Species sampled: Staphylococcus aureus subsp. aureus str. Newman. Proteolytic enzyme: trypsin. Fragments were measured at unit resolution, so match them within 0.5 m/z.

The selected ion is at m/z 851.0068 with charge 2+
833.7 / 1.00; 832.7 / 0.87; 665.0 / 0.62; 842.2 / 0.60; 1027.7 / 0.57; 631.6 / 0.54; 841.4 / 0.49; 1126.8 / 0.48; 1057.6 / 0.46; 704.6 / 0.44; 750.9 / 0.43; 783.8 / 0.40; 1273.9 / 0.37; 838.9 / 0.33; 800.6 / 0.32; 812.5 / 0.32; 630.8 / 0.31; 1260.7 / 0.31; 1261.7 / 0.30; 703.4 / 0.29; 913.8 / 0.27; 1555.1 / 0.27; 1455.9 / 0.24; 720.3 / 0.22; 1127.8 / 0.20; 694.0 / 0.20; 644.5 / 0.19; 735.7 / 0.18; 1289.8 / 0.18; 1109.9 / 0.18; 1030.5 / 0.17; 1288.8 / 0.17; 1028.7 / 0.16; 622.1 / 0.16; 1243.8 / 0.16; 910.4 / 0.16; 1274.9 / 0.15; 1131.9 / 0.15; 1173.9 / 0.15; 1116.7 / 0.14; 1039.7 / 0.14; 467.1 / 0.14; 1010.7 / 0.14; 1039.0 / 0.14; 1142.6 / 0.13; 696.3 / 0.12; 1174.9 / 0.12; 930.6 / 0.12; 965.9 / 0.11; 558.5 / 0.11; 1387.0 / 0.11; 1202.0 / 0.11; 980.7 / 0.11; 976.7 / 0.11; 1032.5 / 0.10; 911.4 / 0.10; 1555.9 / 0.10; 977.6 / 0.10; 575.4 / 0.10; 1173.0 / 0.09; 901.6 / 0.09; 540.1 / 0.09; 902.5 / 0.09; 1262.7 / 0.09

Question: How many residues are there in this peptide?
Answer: It contains 15 residues.

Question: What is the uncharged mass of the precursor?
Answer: That works out to 1699.999 Da: (m/z − 1.00728) × 2.

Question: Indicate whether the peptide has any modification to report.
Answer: No, nothing to report.

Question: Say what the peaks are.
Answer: y6 (644.5); y7 (800.6); y8 (913.8); y9 (1027.7); y10 (1126.8); y11 (1273.9); y12 (1387.0); y12^2 (694.0); y13^2 (750.9); b5 (575.4); b8 (901.6); b9 (1057.6); b13 (1455.9); b14 (1555.1); y9-NH3 (1010.7); b9-H2O (1039.7); parent-H2O^2 (842.2); y9 isotope (1028.7); y10 isotope (1127.8); y11 isotope (1274.9); b14 isotope (1555.9)

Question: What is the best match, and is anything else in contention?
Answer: SLNLFVNIRPTTVVK, 99%

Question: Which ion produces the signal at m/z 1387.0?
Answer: The ion at m/z 1387.0 is y12, corresponding to the last 12 residues (LFVNIRPTTVVK), charge 1+.

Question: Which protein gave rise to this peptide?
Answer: 3-isopropylmalate dehydrogenase (leuB, A0A0H3KE25), residues 96 to 110.

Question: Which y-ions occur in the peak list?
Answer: y6, y7, y8, y9, y10, y11, y12 and y13.

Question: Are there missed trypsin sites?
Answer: The peptide contains none.